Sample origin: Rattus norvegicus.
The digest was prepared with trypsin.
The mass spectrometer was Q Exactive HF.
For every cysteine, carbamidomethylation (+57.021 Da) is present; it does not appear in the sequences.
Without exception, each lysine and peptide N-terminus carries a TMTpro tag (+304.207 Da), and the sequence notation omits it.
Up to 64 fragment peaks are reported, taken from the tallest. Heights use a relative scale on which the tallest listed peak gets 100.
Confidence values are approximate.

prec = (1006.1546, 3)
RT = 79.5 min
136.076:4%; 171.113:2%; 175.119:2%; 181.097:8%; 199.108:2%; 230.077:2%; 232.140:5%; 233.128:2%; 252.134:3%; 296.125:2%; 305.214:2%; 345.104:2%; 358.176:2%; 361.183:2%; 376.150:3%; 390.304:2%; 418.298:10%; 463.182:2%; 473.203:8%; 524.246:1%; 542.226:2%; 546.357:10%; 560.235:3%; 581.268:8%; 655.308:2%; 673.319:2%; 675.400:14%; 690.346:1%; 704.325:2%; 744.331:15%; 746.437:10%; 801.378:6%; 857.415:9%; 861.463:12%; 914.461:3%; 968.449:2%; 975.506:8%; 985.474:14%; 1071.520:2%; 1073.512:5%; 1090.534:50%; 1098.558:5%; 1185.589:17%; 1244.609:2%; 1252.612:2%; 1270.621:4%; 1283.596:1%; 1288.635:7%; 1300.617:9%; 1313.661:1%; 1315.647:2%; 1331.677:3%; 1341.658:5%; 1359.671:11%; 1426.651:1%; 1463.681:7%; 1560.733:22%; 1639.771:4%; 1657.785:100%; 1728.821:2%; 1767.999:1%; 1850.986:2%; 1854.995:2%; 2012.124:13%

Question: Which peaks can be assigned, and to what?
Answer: 136.076 [Imm-Y], 171.113 [int(PT-CO)], 175.119 [y1], 181.097 [y3^2+], 199.108 [int(PT)], 230.077 [int(DN)], 232.140 [y2], 305.214 [tag ion], 345.104 [int(DND)], 358.176 [int(PPY)], 361.183 [y3], 376.150 [int(PYD)], 390.304 [a1], 418.298 [b1], 463.182 [int(PYDS)], 473.203 [int(PPYD)], 524.246 [y4], 546.357 [b2], 560.235 [int(PPYDS)], 581.268 [y5], 673.319 [int(PPYDSI)], 675.400 [b3], 704.325 [int(PYDSIQ)], 744.331 [y6], 746.437 [b4], 857.415 [y7], 861.463 [b5], 968.449 [y8-NH3], 975.506 [b6], 985.474 [y8], 1073.512 [b7-NH3], 1090.534 [b7], 1098.558 [y9], 1185.589 [y10], 1270.621 [b9-H2O], 1283.596 [y11-NH3], 1288.635 [b9], 1300.617 [y11], 1331.677 [a10], 1341.658 [b10-H2O], 1359.671 [b10], 1463.681 [y12], 1560.733 [y13], 1639.771 [y14-H2O], 1657.785 [y14], 1728.821 [y15]

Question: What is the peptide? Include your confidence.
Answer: IQEADNDPTAPPYDSIQIYGYEGR
Confidence in the match: 99%
Alternative assignments: none

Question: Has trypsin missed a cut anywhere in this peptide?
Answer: It has none.

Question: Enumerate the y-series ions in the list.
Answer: y1, y2, y3, y4, y5, y6, y7, y8, y9, y10, y11, y12, y13, y14 and y15.